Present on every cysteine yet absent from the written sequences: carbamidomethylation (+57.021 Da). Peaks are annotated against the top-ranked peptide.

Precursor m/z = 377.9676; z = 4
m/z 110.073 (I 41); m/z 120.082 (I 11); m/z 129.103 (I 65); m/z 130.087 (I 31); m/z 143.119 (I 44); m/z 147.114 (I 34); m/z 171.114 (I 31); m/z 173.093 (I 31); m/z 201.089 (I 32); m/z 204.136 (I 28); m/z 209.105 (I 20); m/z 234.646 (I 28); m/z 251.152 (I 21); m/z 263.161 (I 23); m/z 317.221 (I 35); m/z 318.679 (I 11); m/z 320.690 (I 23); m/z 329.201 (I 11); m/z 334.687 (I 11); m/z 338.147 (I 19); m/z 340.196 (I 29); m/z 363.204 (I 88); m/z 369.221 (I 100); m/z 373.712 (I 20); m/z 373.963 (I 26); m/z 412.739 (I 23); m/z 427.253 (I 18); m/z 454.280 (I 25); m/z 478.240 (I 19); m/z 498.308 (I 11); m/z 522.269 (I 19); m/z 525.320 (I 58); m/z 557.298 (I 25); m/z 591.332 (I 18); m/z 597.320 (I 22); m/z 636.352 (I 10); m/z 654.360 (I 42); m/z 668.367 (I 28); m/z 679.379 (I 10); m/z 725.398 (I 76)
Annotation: H immonium = 110.073, b2^2+ = 129.103, y1-NH3 = 130.087, int AV-CO = 143.119, y1 = 147.114, int AV = 171.114, int EA-CO = 173.093, int EA = 201.089, y2 = 204.136, int AH = 209.105, b4-NH3^2+ = 234.646, int HL = 251.152, y5^2+ = 263.161, y3 = 317.221, y6-H2O^2+ = 318.679, b6-NH3^2+ = 334.687, int EAH = 338.147, y7^2+ = 363.204, p-NH3^4+ = 373.712, p-NH3^4+ iso1 = 373.963, y8^2+ = 412.739, y4 = 454.280, y5 = 525.320, y6-H2O = 636.352, y6 = 654.360, b6-NH3 = 668.367, y7 = 725.398
Candidates:
  KKLDEAVAEAHLGK (very high, 99%)
Monoisotopic mass: 1507.8358 Da
Precursor error: +3.6 ppm
Intensity explained: 74%
Bond coverage: 9 of 13
Source protein: Adenosylhomocysteinase (AHCY, P23526)
Location: 388-401
Neutral mass: 1507.841 Da
Order not fixed by the main ion series: L3-A6

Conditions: The origin of the sample is Homo sapiens. Method used for fragmentation: HCD.